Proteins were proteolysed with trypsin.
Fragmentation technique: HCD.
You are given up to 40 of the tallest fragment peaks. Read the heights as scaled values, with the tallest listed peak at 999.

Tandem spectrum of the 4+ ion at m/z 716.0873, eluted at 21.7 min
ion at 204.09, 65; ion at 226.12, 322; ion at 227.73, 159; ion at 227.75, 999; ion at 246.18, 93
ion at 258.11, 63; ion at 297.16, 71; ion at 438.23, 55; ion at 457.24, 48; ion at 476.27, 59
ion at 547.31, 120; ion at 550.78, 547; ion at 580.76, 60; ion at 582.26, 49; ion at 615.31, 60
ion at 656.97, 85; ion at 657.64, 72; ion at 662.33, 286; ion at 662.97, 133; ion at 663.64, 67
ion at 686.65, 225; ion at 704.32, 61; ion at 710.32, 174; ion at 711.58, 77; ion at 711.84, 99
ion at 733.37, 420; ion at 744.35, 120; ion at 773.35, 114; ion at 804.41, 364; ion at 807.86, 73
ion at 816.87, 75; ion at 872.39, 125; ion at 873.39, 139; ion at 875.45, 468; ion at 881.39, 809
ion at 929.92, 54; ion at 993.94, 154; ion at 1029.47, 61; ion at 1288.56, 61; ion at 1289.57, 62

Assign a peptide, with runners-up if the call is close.
KAEGAGTEEEGTQKESEPQAAADATEVK (99%)

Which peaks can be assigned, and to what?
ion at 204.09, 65 [n/a]; ion at 226.12, 322 [int. PQ]; ion at 227.73, 159 [n/a]; ion at 227.75, 999 [n/a]; ion at 246.18, 93 [y2]
ion at 258.11, 63 [int. AEG]; ion at 297.16, 71 [int. PQA]; ion at 438.23, 55 [y9 2+]; ion at 457.24, 48 [b5]; ion at 476.27, 59 [y4]
ion at 547.31, 120 [y5]; ion at 550.78, 547 [y11 2+]; ion at 580.76, 60 [b12 2+]; ion at 582.26, 49 [n/a]; ion at 615.31, 60 [b7]
ion at 656.97, 85 [n/a]; ion at 657.64, 72 [n/a]; ion at 662.33, 286 [y6]; ion at 662.97, 133 [b19 3+]; ion at 663.64, 67 [n/a]
ion at 686.65, 225 [b20 3+]; ion at 704.32, 61 [n/a]; ion at 710.32, 174 [b21 3+]; ion at 711.58, 77 [parent-H2O 4+]; ion at 711.84, 99 [parent-NH3 4+]
ion at 733.37, 420 [y7]; ion at 744.35, 120 [b8]; ion at 773.35, 114 [b15 2+]; ion at 804.41, 364 [y8]; ion at 807.86, 73 [b16-H2O 2+]
ion at 816.87, 75 [b16 2+]; ion at 872.39, 125 [b17-H2O 2+]; ion at 873.39, 139 [b9]; ion at 875.45, 468 [y9]; ion at 881.39, 809 [b17 2+]
ion at 929.92, 54 [b18 2+]; ion at 993.94, 154 [b19 2+]; ion at 1029.47, 61 [b20 2+]; ion at 1288.56, 61 [b13]; ion at 1289.57, 62 [b13 iso1]